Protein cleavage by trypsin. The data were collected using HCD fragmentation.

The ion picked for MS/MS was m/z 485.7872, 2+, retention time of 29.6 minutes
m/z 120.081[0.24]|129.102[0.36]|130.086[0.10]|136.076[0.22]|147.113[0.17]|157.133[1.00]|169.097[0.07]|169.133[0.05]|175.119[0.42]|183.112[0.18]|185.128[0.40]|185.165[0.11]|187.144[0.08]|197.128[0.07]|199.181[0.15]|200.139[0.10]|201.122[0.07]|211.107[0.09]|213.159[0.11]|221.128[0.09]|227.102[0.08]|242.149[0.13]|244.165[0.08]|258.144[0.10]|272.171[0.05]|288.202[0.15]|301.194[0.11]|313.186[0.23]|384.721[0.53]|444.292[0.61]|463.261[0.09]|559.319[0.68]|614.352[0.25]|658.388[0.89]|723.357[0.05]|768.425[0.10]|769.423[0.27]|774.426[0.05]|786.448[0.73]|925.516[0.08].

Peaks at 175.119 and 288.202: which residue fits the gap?
They sit 113.083 apart, and that matches leucine or isoleucine (L/I) (residue mass 113.084).

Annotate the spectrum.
{"157.13": "a2+", "175.12": "y1+", "185.13": "b2+", "185.17": "internal VI-CO", "213.16": "internal VI", "242.15": "internal LQ", "288.20": "y2+", "313.19": "b3+", "384.72": "y7-H2O++", "444.29": "y4+", "559.32": "y5+", "658.39": "y6+", "769.42": "y7-NH3+", "786.45": "y7+"}

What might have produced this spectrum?
ALQVDGVIR, very high

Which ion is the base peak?
The ion observed at m/z 157.133 is a2+. It represents the first 2 residues (AL), charge 1+, minus CO.